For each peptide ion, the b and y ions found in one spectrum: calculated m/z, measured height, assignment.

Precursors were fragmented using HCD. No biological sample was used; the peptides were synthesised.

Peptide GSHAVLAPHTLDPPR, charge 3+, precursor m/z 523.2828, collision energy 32
175.119:18 [y1]
282.120:15 [b3]
353.157:16 [b4]
369.224:100 [y3]
418.225:5 [y7²⁺]
435.733:6 [b9²⁺]
452.225:10 [b5]
466.751:7 [y8²⁺]
484.251:6 [y4]
486.257:5 [b10²⁺]
502.270:6 [y9²⁺]
558.812:5 [y10²⁺]
565.309:6 [b6]
600.312:12 [b12²⁺]
608.346:5 [y11²⁺]
636.346:12 [b7]
698.383:13 [y6]
932.495:6 [y8]

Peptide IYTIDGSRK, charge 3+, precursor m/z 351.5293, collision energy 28
147.113:2 [y1]
195.627:1 [y3²⁺]
224.137:6 [y4²⁺]
277.155:5 [b2]
281.651:4 [y5²⁺]
303.214:1 [y2]
338.193:13 [y6²⁺]
378.202:1 [b3]
388.717:17 [y7²⁺]
390.246:3 [y3]
447.267:49 [y4]
470.248:9 [y8²⁺]
562.294:100 [y5]
675.378:49 [y6]
776.426:22 [y7]

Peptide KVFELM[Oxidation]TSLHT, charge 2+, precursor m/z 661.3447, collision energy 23
120.066:6 [y1]
228.171:19 [b2]
257.124:25 [y2]
370.208:4 [y3]
375.239:5 [b3]
457.241:5 [y4]
504.282:8 [b4]
547.763:3 [y9²⁺]
558.288:8 [y5]
597.297:4 [y10²⁺]
601.816:100 [b10²⁺]
617.366:8 [b5]
705.324:11 [y6]
764.401:5 [b6]
818.408:12 [y7]
865.449:4 [b7]
947.450:8 [y8]
952.481:4 [b8]
1065.565:18 [b9]
1094.519:33 [y9]
1193.587:14 [y10]

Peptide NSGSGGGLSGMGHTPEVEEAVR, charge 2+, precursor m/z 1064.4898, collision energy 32
175.119:25 [y1]
345.224:11 [y3]
474.267:14 [y4]
702.378:12 [y6]
806.393:8 [y15²⁺]
834.904:7 [y16²⁺]
863.415:6 [y17²⁺]
891.926:10 [y18²⁺]
928.473:100 [y8]
935.442:7 [y19²⁺]
963.952:13 [y20²⁺]
977.434:6 [b21²⁺]
1007.468:9 [y21²⁺]
1029.521:46 [y9]
1099.458:17 [b13]
1200.506:24 [b14]
1223.601:40 [y11]
1354.642:12 [y12]
1411.663:15 [y13]
1498.695:24 [y14]